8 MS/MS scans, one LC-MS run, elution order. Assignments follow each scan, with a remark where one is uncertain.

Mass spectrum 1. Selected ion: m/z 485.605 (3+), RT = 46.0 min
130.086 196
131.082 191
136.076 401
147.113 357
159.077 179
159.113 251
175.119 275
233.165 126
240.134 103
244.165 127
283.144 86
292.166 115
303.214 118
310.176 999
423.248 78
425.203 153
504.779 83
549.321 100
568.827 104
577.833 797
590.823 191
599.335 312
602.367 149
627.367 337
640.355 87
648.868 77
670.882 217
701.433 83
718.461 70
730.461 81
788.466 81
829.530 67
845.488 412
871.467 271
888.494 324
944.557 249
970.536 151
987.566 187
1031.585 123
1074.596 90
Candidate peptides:
- ASVGFKVGVK[Carbamidomethyl]DYK, 0.55
- ASVGFK[Carbamidomethyl]VGVKDYK, 0.20
Positional isomers that this scan does not fully resolve.
Ion assignments for the leading candidate: 130.086 -> y1-NH3, 131.082 -> a2, 136.076 -> Imm-Y, 147.113 -> y1, 159.077 -> b2, 240.134 -> b3-H2O, 292.166 -> y2-H2O, 310.176 -> y2, 423.248 -> b9++, 425.203 -> y3, 590.823 -> y10-NH3++, 599.335 -> y10++, 640.355 -> y11-NH3++, 648.868 -> y11++, 845.488 -> b9

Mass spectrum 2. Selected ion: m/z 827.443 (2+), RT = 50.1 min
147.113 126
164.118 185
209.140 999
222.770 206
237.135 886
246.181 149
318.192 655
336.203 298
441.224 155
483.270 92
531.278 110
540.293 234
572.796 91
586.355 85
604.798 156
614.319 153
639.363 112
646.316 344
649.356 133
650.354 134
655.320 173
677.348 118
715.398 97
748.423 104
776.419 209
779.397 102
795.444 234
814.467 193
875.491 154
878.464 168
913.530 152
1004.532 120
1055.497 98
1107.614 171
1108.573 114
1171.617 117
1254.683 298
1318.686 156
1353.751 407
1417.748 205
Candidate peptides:
- HVVFGHVIDGMDVVK via the M+2 peak, 0.90
Source protein: Peptidyl-prolyl cis-trans isomerase (KK1_010980, A0A151TXG5)
Position in protein: 196-210
Protein's organism: Cajanus cajan
Ion assignments: 147.113 -> y1, 209.140 -> a2, 237.135 -> b2, 246.181 -> y2, 318.192 -> b3-H2O, 336.203 -> b3, 441.224 -> internal VFGH, 483.270 -> b4, 531.278 -> b10++, 540.293 -> b5, 649.356 -> a6, 650.354 -> a6 isotope, 677.348 -> b6, 748.423 -> a7, 776.419 -> b7, 1004.532 -> b9

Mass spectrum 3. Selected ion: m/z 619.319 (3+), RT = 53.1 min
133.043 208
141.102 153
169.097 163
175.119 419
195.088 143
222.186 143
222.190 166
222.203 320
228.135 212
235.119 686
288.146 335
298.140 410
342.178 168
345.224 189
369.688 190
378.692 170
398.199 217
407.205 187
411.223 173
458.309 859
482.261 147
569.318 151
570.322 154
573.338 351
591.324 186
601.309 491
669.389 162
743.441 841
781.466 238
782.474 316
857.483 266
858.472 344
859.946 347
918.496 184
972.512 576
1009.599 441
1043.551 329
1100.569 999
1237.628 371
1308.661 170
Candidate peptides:
- HPAELAHGANN[Deamidated]GLDIAVR, 0.85
- HPAELAHGAN[Deamidated]NGLDIAVR, 0.15
Positional isomers that this scan does not fully resolve.
Source protein: L-ascorbate peroxidase (APX, C4PBJ4)
Position in protein: 20-37
Protein's organism: Cajanus cajan
Ion assignments for the leading candidate: 141.102 -> internal PA-CO, 169.097 -> internal PA, 175.119 -> y1, 195.088 -> internal HG, 235.119 -> b2, 288.146 -> b3-H2O, 298.140 -> internal PAE, 345.224 -> y3, 369.688 -> b7-H2O++, 378.692 -> b7++, 398.199 -> b8-H2O++, 407.205 -> b8++, 411.223 -> internal PAEL, 458.309 -> y4, 482.261 -> internal PAELA, 573.338 -> y5, 601.309 -> b6-H2O, 669.389 -> y6-NH3, 743.441 -> y7, 858.472 -> y8, 859.946 -> y17++, 972.512 -> y9, 1043.551 -> y10, 1100.569 -> y11, 1237.628 -> y12, 1308.661 -> y13

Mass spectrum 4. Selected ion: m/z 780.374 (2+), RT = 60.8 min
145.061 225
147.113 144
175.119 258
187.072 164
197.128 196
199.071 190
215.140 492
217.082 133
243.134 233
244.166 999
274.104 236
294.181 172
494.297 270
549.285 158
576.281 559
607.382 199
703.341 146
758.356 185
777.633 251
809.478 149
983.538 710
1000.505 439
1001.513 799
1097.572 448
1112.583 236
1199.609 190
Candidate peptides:
- SGESSESSTTLTVFK, 0.99
Source protein: Cyanobacterial aminoacyl-tRNA synthetase CAAD domain-containing protein (KK1_000361, A0A151SH71)
Position in protein: 46-60
Protein's organism: Cajanus cajan
Ion assignments: 145.061 -> b2, 147.113 -> y1, 274.104 -> b3, 294.181 -> y2, 494.297 -> y4, 607.382 -> y5, 809.478 -> y7, 983.538 -> y9, 1112.583 -> y10, 1199.609 -> y11

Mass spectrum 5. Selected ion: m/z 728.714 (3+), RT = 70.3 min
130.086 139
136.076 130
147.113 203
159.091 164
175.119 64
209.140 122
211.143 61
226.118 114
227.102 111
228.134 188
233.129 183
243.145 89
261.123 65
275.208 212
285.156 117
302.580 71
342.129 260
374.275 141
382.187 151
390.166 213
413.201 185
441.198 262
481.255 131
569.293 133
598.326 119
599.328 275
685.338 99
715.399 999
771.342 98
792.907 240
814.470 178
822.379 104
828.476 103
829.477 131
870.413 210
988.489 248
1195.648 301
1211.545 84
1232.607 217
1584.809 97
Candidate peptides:
- KNLGWPYEPFHVPEDVKK via the M+1 peak, 0.99
Source protein: transketolase (KK1_031309, A0A151RWZ7)
Position in protein: 358-375
Protein's organism: Cajanus cajan
Ion assignments: 130.086 -> y1-NH3, 136.076 -> Imm-Y, 147.113 -> y1, 159.091 -> Imm-W, 226.118 -> b2-NH3, 227.102 -> internal EP, 228.134 -> internal NL, 233.129 -> internal PY-CO, 243.145 -> b2, 261.123 -> internal PY, 275.208 -> y2, 285.156 -> internal NLG, 342.129 -> internal PED, 374.275 -> y3, 382.187 -> internal PFH, 390.166 -> internal PYE, 441.198 -> internal VPED, 481.255 -> internal PFHV, 569.293 -> internal PEDVK, 598.326 -> y10++, 599.328 -> b5, 685.338 -> b11++, 715.399 -> y6, 771.342 -> internal PYEPFH, 792.907 -> y13++, 814.470 -> y7, 988.489 -> b8, 1195.648 -> y10, 1232.607 -> b10, 1584.809 -> y13

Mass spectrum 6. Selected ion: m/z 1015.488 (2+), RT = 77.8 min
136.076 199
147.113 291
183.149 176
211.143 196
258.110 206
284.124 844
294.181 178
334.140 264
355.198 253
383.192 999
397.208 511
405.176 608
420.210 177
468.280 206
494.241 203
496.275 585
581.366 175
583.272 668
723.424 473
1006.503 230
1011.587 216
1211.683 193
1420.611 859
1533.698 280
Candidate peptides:
- LPGEVISEEYSLEYGTDK via the M+1 peak, 0.90
Source protein: adenine phosphoribosyltransferase (KK1_009632, A0A151TTP1)
Position in protein: 155-172
Protein's organism: Cajanus cajan
Ion assignments: 136.076 -> Imm-Y, 147.113 -> y1, 183.149 -> a2, 211.143 -> b2, 284.124 -> internal PGE, 383.192 -> internal PGEV, 397.208 -> b4, 420.210 -> y4, 468.280 -> a5, 496.275 -> b5, 583.272 -> y5, 1420.611 -> y12, 1533.698 -> y13

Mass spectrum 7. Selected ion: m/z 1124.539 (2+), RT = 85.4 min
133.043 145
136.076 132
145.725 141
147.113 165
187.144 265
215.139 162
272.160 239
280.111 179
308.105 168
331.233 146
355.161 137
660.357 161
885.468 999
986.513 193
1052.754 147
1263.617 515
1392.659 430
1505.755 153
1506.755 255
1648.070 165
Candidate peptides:
- TLGYC[Carbamidomethyl]FIEYNTPQEAELAK via the M+1 peak, 0.99
Source protein: Eukaryotic translation initiation factor 3 subunit B (KK1_043450, A0A151QYS0)
Position in protein: 108-126
Protein's organism: Cajanus cajan
Ion assignments: 133.043 -> Imm-C(cam), 136.076 -> Imm-Y, 147.113 -> y1, 187.144 -> a2, 215.139 -> b2, 272.160 -> b3, 280.111 -> internal C[Carbamidomethyl]F-CO, 308.105 -> internal C[Carbamidomethyl]F, 331.233 -> y3, 355.161 -> internal PQE, 660.357 -> y6, 885.468 -> y8, 986.513 -> y9, 1263.617 -> y11, 1392.659 -> y12, 1505.755 -> y13, 1506.755 -> y13 isotope

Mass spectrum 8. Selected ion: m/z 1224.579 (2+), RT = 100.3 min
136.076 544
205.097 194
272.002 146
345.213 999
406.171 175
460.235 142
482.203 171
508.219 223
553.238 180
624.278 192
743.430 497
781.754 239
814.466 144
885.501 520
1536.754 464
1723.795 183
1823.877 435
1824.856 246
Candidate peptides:
- FGYNAATGEYEDLMAAGIIDPTK via the M+1 peak, 0.90
Source protein: RuBisCO large subunit-binding protein subunit beta, chloroplastic (KK1_014420, A0A151SW31)
Position in protein: 530-552
Protein's organism: Cajanus cajan
Ion assignments: 136.076 -> Imm-Y, 205.097 -> b2, 345.213 -> y3, 406.171 -> internal GYNA, 460.235 -> y4, 482.203 -> b4, 553.238 -> b5, 624.278 -> b6, 743.430 -> y7, 814.466 -> y8, 885.501 -> y9, 1536.754 -> y14, 1823.877 -> y17

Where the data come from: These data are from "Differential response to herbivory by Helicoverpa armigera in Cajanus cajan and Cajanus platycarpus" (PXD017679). Organism of origin: Cajanus cajan. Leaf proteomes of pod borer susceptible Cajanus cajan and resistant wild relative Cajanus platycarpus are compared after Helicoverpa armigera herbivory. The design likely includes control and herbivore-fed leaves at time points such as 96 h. Recorded for this sample: material: leaf. enzyme=trypsin. The peptides were measured on Q Exactive HF.